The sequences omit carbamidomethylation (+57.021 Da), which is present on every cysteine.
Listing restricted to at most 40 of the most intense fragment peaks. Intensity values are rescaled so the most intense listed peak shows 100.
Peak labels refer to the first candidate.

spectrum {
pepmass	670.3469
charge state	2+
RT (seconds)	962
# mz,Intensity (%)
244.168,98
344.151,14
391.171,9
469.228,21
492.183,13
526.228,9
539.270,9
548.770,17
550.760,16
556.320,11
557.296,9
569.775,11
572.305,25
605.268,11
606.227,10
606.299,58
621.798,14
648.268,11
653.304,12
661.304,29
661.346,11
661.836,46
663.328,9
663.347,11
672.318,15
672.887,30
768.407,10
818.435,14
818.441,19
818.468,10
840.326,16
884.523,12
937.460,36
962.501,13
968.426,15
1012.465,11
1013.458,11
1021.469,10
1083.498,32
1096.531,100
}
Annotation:
244.168	y2
1012.465	y8
1083.498	y9
606.299	y10++
572.305	b5
818.441	b7
1096.531	b9
548.770	b9++
661.346	p-H2O++
661.836	p-NH3++
Sequence: KKAEDVFYDPK, probability 99%
Mods: none
Chemical formula: C62H94N14O19
Theoretical neutral mass: 1338.6820 Da
Mass error: -2.0 ppm
Share of listed intensity explained: 50%
Bonds covered: 6 of 10

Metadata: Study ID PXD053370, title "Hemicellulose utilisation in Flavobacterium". Sample species: Flavobacterium sp. F52. Peptides were generated by digestion with trypsin. Tandem mass spectra were obtained on Orbitrap Fusion.